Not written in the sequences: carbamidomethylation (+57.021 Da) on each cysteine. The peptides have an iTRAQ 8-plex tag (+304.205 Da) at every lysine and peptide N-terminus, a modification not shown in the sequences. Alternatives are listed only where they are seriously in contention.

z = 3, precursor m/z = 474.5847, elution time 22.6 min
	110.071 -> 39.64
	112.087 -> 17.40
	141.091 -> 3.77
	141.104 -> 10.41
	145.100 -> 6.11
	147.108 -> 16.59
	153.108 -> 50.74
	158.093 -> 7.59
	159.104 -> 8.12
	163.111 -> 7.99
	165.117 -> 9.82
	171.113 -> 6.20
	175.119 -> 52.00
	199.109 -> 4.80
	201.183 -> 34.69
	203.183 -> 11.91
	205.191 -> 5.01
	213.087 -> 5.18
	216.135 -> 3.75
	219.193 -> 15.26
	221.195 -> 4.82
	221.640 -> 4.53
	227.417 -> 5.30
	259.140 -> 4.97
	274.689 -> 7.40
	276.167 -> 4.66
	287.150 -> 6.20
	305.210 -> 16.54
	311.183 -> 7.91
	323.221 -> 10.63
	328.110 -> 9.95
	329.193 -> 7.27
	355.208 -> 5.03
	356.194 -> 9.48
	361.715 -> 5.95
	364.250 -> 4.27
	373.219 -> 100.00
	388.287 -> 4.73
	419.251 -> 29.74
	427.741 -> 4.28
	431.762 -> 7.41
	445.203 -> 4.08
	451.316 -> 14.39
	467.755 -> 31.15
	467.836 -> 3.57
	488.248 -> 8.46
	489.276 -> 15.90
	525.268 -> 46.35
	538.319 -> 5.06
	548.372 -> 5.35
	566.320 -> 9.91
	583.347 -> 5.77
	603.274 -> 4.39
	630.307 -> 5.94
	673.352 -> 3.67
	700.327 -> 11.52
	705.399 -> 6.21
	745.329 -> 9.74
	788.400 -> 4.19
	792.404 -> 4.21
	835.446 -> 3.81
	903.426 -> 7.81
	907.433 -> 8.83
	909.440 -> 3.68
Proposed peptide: NFRPDDPTR (prob. 99%)
Mods: only the fixed ones | Elemental formula: C54[13C]7H96N19[15N]O19 | Theoretical neutral mass: 1420.7366 Da | Order not fixed by the main ion series: none
Matched peaks: [(175.119, "y1"), (276.167, "y2"), (373.219, "y3"), (488.248, "y4"), (603.274, "y5"), (700.327, "y6"), (419.251, "b1"), (566.320, "b2"), (361.715, "b3 2+"), (467.755, "b5 2+"), (525.268, "b6 2+"), (158.093, "y1-NH3"), (259.140, "y2-NH3"), (355.208, "y3-H2O"), (356.194, "y3-NH3"), (705.399, "b3-NH3"), (538.319, "a2"), (171.113, "internal-PT-CO"), (199.109, "internal-PT"), (213.087, "internal-PD"), (112.087, "immonium R-NH3"), (305.210, "cleaved tag")]

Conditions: Sample origin: Capra hircus. The sample: strain: Anhui white goat; material: ovary; itraq mix: prepubertal and pubertal ovaries. Proteins were subjected to digestion with trypsin. Instrument: Q Exactive HF.